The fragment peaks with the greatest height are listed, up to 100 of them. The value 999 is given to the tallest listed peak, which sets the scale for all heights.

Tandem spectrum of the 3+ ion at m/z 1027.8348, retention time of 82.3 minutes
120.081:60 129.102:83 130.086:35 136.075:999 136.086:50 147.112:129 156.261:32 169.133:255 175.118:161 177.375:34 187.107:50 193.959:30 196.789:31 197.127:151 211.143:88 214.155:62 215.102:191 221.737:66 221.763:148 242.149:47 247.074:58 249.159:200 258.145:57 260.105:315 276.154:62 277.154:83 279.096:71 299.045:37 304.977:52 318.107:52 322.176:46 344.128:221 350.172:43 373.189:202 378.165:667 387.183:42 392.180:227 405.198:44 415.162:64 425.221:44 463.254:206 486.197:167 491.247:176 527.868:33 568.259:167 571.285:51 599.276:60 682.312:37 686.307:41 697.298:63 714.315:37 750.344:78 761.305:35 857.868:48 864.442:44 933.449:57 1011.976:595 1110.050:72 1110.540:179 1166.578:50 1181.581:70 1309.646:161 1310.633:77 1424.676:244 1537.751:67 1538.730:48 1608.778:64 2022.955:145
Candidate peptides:
1. VDYIMQLPVPMDAALN[+0.9840]KEELLEYEEK: 95%
Theoretical neutral mass: 3080.4974 Da
Mass error: -4.8 ppm
Bond coverage: 15 of 25
Fragment ions: [(147.112, "y1"), (276.154, "y2"), (405.198, "y3"), (568.259, "y4"), (697.298, "y5"), (1309.646, "y10"), (1424.676, "y11"), (1537.751, "y12"), (1608.778, "y13"), (2022.955, "y17"), (1011.976, "y17^2"), (1110.050, "y19^2"), (1166.578, "y20^2"), (215.102, "b2"), (378.165, "b3"), (491.247, "b4"), (750.344, "b6"), (129.102, "y1-H2O"), (130.086, "y1-NH3"), (258.145, "y2-H2O"), (387.183, "y3-H2O"), (187.107, "a2"), (350.172, "a3"), (463.254, "a4"), (169.133, "int. PV-CO"), (197.127, "int. PV"), (211.143, "int. LP"), (214.155, "int. QL-CO"), (242.149, "int. QL"), (247.074, "int. MD"), (249.159, "int. YI-CO"), (260.105, "int. MQ"), (277.154, "int. YI"), (279.096, "int. DY"), (344.128, "int. PMD"), (373.189, "int. IMQ"), (392.180, "int. DYI"), (415.162, "int. PMDA"), (425.221, "int. PVPM"), (486.197, "int. PMDAA"), (136.075, "imm(Y)")]

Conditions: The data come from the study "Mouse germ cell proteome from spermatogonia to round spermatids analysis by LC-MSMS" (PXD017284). Biological source: Mus musculus. Experimental condition: material: male germ cells; fraction: fraction 1. Enzyme: trypsin. The instrument was Q Exactive HF, and the fragmentation method was HCD.